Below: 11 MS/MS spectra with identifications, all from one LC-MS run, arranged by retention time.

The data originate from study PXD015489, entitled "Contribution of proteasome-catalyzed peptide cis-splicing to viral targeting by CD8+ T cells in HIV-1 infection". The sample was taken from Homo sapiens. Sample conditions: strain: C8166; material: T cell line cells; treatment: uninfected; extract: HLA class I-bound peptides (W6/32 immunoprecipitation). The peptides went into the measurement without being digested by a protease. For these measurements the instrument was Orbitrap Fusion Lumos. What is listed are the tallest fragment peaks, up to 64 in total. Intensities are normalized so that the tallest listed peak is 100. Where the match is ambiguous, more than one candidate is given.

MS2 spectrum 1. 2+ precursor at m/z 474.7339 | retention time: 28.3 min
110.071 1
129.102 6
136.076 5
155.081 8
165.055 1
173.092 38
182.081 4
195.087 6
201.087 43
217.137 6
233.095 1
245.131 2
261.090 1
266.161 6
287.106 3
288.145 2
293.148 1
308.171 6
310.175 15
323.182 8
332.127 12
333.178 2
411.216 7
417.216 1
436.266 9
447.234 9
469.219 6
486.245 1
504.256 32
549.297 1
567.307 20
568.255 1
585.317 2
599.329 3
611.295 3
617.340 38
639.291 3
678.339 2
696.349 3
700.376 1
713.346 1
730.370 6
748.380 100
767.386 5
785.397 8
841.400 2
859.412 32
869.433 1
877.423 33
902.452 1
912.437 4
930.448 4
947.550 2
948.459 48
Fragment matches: 182.08 y_1; 310.18 y_2; 447.23 y_3; 504.26 y_4; 617.34 y_5; 748.38 y_6; 877.42 y_7; 201.09 b_2; 332.13 b_3; 639.29 b_6; 767.39 b_7; 293.15 y_2-NH3; 486.25 y_4-H2O; 859.41 y_7-H2O; 173.09 a_2; 611.30 a_6; 948.46 precursor; 195.09 int. GH; 217.14 int. ML-CO; 233.10 int. EM-CO; 245.13 int. ML; 261.09 int. EM; 266.16 int. HK; 308.17 int. LGH; 323.18 int. GHK; 436.27 int. LGHK; 110.07 immonium H; 136.08 immonium Y
Peptide matches:
1. AEMLGHKY, 0.99
Monoisotopic mass: 947.4535 Da
Precursor error: -0.3 ppm
Species: Homo sapiens

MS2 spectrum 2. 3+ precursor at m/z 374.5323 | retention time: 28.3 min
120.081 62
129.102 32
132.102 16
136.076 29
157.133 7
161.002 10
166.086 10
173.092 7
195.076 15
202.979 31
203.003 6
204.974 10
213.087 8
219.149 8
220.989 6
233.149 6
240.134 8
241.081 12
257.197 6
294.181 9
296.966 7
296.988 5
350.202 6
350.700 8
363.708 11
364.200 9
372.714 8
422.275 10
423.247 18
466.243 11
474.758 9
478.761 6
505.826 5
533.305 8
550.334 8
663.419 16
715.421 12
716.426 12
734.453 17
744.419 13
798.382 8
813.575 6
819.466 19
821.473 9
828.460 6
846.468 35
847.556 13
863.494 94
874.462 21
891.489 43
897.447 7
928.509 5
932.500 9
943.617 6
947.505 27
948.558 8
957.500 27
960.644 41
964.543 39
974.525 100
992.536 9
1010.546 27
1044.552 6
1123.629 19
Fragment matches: 166.09 y_1; 294.18 y_2; 422.28 y_3; 550.33 y_4; 663.42 y_5; 734.45 y_6; 863.49 y_7; 992.54 y_8; 478.76 b_8^2; 533.31 y_4-NH3; 846.47 y_7-NH3; 423.25 y_7-H2O^2; 974.53 y_8-H2O; 241.08 b_2-H2O; 120.08 immonium F
Peptide matches:
1. EEEALQKKF, 0.99
Monoisotopic mass: 1120.5764 Da
Precursor error: -1.2 ppm
Species: Homo sapiens

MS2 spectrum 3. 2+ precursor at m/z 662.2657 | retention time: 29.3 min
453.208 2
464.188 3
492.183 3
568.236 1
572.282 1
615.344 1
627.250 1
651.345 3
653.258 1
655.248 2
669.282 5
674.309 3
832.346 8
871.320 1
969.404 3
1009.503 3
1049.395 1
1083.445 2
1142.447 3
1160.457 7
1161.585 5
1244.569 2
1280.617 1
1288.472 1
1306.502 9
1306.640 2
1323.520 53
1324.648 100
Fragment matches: 453.21 y_3; 568.24 y_4; 669.28 y_5; 832.35 y_6; 969.40 y_7; 1083.45 y_8; 492.18 b_4; 655.25 b_5; 871.32 b_7; 1142.45 b_9; 464.19 a_4; 627.25 a_5; 653.26 precursor-H2O^2; 1323.52 precursor
Peptide matches:
1. [-17.0265]-QENHYTDRDY, 0.90
Monoisotopic mass: 1322.5164 Da
Precursor error: +0.4 ppm
Species: Homo sapiens

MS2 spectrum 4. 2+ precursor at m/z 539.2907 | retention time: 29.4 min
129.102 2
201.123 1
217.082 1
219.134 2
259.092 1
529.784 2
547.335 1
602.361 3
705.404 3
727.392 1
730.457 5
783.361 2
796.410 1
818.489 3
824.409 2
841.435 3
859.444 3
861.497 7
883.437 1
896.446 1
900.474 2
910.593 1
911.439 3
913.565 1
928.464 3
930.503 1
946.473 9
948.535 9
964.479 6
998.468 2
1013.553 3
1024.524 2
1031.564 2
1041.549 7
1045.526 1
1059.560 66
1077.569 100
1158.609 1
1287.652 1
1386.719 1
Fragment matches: 219.13 y_2; 602.36 y_5; 730.46 y_6; 861.50 y_7; 948.54 y_8; 217.08 b_2; 859.44 b_7; 946.47 b_8; 201.12 y_2-H2O; 727.39 b_6-H2O; 841.44 b_7-H2O; 928.46 b_8-H2O; 1077.57 precursor
Peptide matches:
1. ESMKRLNSL, 0.99
Monoisotopic mass: 1076.5648 Da
Precursor error: +1.9 ppm
Species: Homo sapiens

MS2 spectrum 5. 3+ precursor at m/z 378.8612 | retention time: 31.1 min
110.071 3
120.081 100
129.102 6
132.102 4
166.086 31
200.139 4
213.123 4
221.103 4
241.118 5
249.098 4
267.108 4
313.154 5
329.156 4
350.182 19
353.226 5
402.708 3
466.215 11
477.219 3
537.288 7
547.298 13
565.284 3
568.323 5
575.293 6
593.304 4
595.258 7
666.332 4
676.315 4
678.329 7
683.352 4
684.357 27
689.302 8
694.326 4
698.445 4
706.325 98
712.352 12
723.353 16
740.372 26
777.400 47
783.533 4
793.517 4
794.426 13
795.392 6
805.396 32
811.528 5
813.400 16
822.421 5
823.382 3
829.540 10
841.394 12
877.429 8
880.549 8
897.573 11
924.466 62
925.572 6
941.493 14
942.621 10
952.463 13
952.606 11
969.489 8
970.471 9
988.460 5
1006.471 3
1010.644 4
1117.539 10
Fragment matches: 166.09 y_1; 313.15 y_2; 568.32 y_4; 683.35 y_5; 740.37 y_6; 877.43 y_7; 1006.47 y_8; 723.35 b_6; 822.42 b_7; 969.49 b_8; 988.46 y_8-H2O; 241.12 b_2-NH3; 706.33 b_6-NH3; 805.40 b_7-NH3; 402.71 b_7-H2O^2; 952.46 b_8-NH3; 794.43 a_7; 941.49 a_8; 249.10 int. EH-H2O; 267.11 int. EH; 329.16 int. GDR; 466.22 int. HGDR; 110.07 immonium H; 120.08 immonium F
Peptide matches:
1. KEHGDRVFF, 0.99
Monoisotopic mass: 1133.5618 Da
Precursor error: -0.0 ppm
Species: Homo sapiens

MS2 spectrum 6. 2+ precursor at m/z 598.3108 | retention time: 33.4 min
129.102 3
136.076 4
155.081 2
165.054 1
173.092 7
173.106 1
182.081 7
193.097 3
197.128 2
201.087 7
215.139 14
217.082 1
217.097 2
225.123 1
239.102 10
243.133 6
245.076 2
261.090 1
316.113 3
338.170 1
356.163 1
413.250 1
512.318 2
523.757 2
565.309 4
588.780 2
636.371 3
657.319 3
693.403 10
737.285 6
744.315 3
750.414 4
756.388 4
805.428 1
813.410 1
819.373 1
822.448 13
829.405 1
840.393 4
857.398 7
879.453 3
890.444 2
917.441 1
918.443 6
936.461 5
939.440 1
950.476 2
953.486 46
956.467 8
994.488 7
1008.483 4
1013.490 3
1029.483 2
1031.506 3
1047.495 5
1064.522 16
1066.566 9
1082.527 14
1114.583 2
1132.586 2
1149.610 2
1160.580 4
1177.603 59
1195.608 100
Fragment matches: 565.31 y_4; 693.40 y_5; 822.45 y_6; 953.49 y_7; 1066.57 y_8; 243.13 b_2; 950.48 b_7; 1064.52 b_8; 936.46 y_7-NH3; 225.12 b_2-H2O; 356.16 b_3-H2O; 1047.50 b_8-NH3; 523.76 b_8-H2O^2; 215.14 a_2; 1195.61 precursor; 136.08 immonium Y
Peptide matches:
1. EIMEKRYNL, 0.99
Monoisotopic mass: 1194.6067 Da
Precursor error: +0.3 ppm
Species: Homo sapiens
Looks chimeric with: AEDENGKIVGY, 2+, precursor 597.79. Ions: 182.08 y_1; 201.09 b_2; 239.10 y_2; 316.11 b_3; 338.17 y_3; 636.37 y_6; 744.32 b_7; 750.41 y_7; 857.40 b_8; 879.45 y_8; 956.47 b_9; 994.49 y_9; 1013.49 b_10

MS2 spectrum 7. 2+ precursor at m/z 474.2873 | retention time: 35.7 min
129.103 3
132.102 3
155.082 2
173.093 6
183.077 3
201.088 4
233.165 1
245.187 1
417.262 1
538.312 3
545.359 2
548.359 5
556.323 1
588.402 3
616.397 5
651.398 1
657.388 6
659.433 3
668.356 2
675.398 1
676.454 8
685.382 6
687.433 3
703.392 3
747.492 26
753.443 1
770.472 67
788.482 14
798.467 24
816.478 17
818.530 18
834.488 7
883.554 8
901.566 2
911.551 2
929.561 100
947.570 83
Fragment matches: 132.10 y_1; 245.19 y_2; 548.36 y_4; 676.45 y_5; 747.49 y_6; 818.53 y_7; 201.09 b_2; 556.32 b_5; 703.39 b_6; 816.48 b_7; 659.43 y_5-NH3; 183.08 b_2-H2O; 538.31 b_5-H2O; 685.38 b_6-H2O; 798.47 b_7-H2O; 173.09 a_2; 675.40 a_6; 788.48 a_7; 947.57 precursor; 417.26 int. RFI; 545.36 int. KRFI
Peptide matches:
1. EAAKRFIL, 0.99
Monoisotopic mass: 946.5600 Da
Precursor error: +0.0 ppm
Species: Homo sapiens

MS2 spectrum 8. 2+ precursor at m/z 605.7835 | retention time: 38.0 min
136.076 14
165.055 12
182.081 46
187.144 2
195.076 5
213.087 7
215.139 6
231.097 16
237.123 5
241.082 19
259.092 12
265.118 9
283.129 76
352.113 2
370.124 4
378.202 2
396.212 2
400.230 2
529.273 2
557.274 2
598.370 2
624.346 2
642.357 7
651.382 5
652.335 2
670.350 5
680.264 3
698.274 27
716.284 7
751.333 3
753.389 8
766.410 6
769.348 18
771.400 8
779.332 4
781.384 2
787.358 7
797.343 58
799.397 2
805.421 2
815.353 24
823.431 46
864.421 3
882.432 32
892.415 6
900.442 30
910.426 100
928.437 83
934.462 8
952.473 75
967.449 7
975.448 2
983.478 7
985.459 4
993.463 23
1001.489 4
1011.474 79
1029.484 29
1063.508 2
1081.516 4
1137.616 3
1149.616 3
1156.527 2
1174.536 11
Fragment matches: 182.08 y_1; 283.13 y_2; 396.21 y_3; 651.38 y_5; 766.41 y_6; 823.43 y_7; 952.47 y_8; 1081.52 y_9; 259.09 b_2; 716.28 b_6; 815.35 b_7; 928.44 b_8; 1029.48 b_9; 265.12 y_2-H2O; 378.20 y_3-H2O; 805.42 y_7-H2O; 934.46 y_8-H2O; 1063.51 y_9-H2O; 241.08 b_2-H2O; 370.12 b_3-H2O; 698.27 b_6-H2O; 797.34 b_7-H2O; 910.43 b_8-H2O; 1011.47 b_9-H2O; 231.10 a_2; 787.36 a_7; 900.44 a_8; 1001.49 a_9; 187.14 int. IT-CO; 215.14 int. IT; 136.08 immonium Y
Peptide matches:
1. EEEGDRVITY, 0.99
Monoisotopic mass: 1209.5513 Da
Precursor error: +0.9 ppm
Species: Homo sapiens

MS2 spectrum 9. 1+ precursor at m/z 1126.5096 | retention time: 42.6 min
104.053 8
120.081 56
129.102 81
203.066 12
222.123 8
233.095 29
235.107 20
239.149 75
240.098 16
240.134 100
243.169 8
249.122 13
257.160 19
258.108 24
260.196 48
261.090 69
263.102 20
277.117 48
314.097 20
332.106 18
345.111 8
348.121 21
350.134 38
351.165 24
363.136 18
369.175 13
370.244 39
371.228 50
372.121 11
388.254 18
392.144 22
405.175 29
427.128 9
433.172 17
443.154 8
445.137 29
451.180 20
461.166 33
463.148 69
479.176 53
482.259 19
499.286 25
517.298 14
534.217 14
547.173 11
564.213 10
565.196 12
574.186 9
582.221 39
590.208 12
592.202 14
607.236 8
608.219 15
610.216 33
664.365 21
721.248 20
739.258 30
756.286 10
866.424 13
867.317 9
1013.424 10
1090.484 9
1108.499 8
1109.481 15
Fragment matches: 260.20 y_2; 388.25 y_3; 517.30 y_4; 664.37 y_5; 866.42 y_7; 261.09 b_2; 348.12 b_3; 463.15 b_4; 610.22 b_5; 739.26 b_6; 867.32 b_7; 370.24 y_3-H2O; 499.29 y_4-H2O; 445.14 b_4-H2O; 592.20 b_5-H2O; 721.25 b_6-H2O; 233.10 a_2; 582.22 a_5; 1108.50 precursor-H2O; 1109.48 precursor-NH3; 314.10 int. ESD-H2O; 332.11 int. ESD; 350.13 int. SDF; 392.14 int. DFE; 405.18 int. FEQ; 479.18 int. ESDF; 104.05 immonium M; 120.08 immonium F
Peptide matches:
1. MESDFEQKL, 0.99
Monoisotopic mass: 1125.5012 Da
Precursor error: +1.0 ppm
Species: Homo sapiens

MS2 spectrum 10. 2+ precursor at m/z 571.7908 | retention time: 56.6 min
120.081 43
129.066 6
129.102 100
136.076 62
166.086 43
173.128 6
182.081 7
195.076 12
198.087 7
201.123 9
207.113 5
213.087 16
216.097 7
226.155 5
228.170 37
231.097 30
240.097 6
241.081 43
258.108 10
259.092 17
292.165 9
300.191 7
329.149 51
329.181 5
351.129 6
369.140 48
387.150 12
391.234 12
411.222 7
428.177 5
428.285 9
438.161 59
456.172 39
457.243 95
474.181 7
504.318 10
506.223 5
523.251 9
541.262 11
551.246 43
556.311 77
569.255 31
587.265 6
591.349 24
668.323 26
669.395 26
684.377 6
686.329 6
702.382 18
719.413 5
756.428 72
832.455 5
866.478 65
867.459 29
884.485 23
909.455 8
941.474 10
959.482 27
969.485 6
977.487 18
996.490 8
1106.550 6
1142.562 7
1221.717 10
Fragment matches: 166.09 y_1; 329.15 y_2; 457.24 y_3; 556.31 y_4; 669.40 y_5; 756.43 y_6; 884.49 y_7; 259.09 b_2; 387.15 b_3; 474.18 b_4; 587.27 b_5; 686.33 b_6; 977.49 b_8; 866.48 y_7-H2O; 867.46 y_7-NH3; 241.08 b_2-H2O; 369.14 b_3-H2O; 456.17 b_4-H2O; 569.26 b_5-H2O; 668.32 b_6-H2O; 959.48 b_8-H2O; 231.10 a_2; 173.13 int. SI-CO; 198.09 int. QS-H2O; 201.12 int. SI; 216.10 int. QS; 228.17 int. VK; 240.10 int. EQ-H2O; 258.11 int. EQ; 292.17 int. KY; 300.19 int. SIV; 329.18 int. QSI; 391.23 int. VKY; 428.29 int. SIVK; 504.32 int. IVKY; 120.08 immonium F; 136.08 immonium Y
Peptide matches:
1. EEQSIVKYF, 0.99
Monoisotopic mass: 1141.5655 Da
Precursor error: +1.3 ppm
Species: Homo sapiens

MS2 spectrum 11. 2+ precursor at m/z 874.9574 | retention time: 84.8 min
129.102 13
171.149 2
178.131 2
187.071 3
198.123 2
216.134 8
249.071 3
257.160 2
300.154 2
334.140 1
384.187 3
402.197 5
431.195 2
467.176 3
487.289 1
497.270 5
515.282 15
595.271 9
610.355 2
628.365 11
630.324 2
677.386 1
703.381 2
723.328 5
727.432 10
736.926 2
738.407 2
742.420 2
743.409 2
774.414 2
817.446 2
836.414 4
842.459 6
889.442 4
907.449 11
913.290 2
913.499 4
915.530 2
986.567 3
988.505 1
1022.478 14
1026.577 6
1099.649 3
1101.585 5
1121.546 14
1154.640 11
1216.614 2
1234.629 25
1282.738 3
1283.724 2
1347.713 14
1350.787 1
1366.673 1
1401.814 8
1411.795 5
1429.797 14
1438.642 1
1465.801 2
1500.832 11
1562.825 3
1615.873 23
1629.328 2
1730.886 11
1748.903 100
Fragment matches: 249.07 y_2; 467.18 y_4; 595.27 y_5; 723.33 y_6; 836.41 y_7; 907.45 y_8; 1022.48 y_9; 1121.55 y_10; 1234.63 y_11; 1347.71 y_12; 738.41 y_13^2; 817.45 y_15^2; 187.07 b_2; 402.20 b_4; 515.28 b_5; 628.37 b_6; 727.43 b_7; 842.46 b_8; 913.50 b_9; 1026.58 b_10; 1154.64 b_11; 1282.74 b_12; 1429.80 b_13; 1500.83 b_14; 1615.87 b_15; 889.44 y_8-H2O; 1216.61 y_11-H2O; 384.19 b_4-H2O; 497.27 b_5-H2O; 610.36 b_6-H2O; 1411.80 b_13-H2O; 487.29 a_5; 1401.81 a_13; 1748.90 precursor; 198.12 int. SK-H2O; 216.13 int. SK; 257.16 int. QK; 300.15 int. DAL; 334.14 int. FAD
Peptide matches:
1. DASKILVDALQKFADD, 0.99
Monoisotopic mass: 1747.8992 Da
Precursor error: +0.6 ppm
Species: Homo sapiens